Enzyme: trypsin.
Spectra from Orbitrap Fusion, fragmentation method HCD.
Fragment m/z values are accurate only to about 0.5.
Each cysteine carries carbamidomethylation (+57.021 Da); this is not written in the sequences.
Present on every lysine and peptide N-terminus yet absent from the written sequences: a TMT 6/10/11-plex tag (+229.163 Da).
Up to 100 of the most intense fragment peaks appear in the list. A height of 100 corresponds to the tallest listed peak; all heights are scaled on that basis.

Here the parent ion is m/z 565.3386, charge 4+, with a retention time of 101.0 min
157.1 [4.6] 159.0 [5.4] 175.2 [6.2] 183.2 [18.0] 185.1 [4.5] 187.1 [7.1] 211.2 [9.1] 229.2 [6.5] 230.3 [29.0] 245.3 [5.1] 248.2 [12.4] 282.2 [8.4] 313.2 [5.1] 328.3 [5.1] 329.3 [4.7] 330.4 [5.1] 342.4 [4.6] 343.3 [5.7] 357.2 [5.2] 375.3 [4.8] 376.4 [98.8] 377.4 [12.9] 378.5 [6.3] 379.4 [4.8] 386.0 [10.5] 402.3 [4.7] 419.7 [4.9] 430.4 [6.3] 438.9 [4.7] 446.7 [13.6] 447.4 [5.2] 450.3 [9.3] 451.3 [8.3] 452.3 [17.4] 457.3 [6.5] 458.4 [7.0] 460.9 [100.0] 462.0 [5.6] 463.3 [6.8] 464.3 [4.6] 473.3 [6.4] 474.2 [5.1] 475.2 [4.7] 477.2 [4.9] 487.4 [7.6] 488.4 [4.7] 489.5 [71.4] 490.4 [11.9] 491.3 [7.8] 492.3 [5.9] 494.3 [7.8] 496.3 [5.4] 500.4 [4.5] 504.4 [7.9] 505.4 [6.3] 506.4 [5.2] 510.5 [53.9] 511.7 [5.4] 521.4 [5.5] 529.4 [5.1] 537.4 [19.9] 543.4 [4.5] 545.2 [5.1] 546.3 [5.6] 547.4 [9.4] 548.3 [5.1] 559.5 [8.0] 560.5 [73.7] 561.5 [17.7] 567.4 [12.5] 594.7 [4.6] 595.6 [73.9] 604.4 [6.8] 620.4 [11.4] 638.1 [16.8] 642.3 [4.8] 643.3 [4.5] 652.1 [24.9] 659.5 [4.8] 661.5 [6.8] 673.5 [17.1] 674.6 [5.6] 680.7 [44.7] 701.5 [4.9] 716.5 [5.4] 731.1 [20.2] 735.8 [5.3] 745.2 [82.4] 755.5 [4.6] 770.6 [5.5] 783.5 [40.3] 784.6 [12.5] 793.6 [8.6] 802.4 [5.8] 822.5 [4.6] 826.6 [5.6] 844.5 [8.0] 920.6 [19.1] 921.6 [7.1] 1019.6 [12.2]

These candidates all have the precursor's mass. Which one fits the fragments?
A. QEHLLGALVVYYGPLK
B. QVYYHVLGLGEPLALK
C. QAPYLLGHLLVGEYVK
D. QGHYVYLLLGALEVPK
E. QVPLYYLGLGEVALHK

B = QVYYHVLGLGEPLALK. The b and y ions that match come to 8 for A, 22 for B, 5 for C, 4 for D and 7 for E.

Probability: 0.99
Labelled peaks: 376.4 = y1, 377.4 = y1 iso1, 386.0 = y5++, 450.3 = y6++, 457.3 = b2, 460.9 = b5++, 489.5 = y2, 490.4 = y2 iso1, 510.5 = b6++, 543.4 = y3-NH3, 547.4 = y13+++, 560.5 = y3, 561.5 = y3 iso1, 595.6 = b8++, 620.4 = b3 or y10++, 652.1 = b9++, 673.5 = y4, 674.6 = y4 iso1, 680.7 = b10++, 745.2 = b11++, 770.6 = y5, 783.5 = b4, 784.6 = b4 iso1, 793.6 = b12++, 920.6 = b5, 921.6 = b5 iso1, 1019.6 = b6